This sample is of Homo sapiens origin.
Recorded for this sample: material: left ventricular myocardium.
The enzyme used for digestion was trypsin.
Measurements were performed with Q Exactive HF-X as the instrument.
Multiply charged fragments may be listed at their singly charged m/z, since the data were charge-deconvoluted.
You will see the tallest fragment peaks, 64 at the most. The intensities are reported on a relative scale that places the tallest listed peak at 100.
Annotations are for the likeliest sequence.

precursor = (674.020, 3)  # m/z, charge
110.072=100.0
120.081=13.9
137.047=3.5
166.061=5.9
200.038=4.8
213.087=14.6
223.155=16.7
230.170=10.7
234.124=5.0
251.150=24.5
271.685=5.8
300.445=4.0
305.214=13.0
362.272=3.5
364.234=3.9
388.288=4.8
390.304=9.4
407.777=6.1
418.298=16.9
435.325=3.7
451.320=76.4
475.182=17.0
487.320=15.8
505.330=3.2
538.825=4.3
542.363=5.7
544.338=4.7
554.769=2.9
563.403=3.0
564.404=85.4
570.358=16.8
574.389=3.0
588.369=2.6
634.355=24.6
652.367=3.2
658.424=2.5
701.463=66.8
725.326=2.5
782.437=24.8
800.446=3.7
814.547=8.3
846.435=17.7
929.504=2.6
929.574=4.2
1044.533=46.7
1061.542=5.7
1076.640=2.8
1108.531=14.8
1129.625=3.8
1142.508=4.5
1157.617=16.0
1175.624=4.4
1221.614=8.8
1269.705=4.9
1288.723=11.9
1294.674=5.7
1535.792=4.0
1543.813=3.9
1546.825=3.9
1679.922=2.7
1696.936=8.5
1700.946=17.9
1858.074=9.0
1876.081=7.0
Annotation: 451.320 = y1, 564.404 = y2, 701.463 = y3, 814.547 = y4, 407.777 = y4++, 929.574 = y5, 1076.640 = y6, 538.825 = y6++, 1288.723 = y8, 418.298 = b1, 487.320 = b2-H3PO4, 634.355 = b3-H3PO4, 846.435 = b5-H3PO4, 1108.531 = b7-H3PO4, 1142.508 = b7-CH4SO, 1221.614 = b8-H3PO4, 390.304 = a1, 213.087 = internal-PD, 223.155 = internal-LH-CO, 251.150 = internal-LH, 364.234 = internal-LHL, 475.182 = internal-PDFD, 725.326 = internal-PDFDLH, 110.072 = Imm-H, 120.081 = Imm-F, 305.214 = cleaved tag
Sequence: (tmtpro)-IS(ph)M(ox)PDFDLHLK(tmtpro)
Match confidence: confident, 99%
Elemental formula: C76[13C]14H145N16[15N]4O27PS
Intensity explained: 68%
Bond coverage: 8 of 10
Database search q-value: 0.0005
Taxon: Homo sapiens
Neutral mass: 2019.038 Da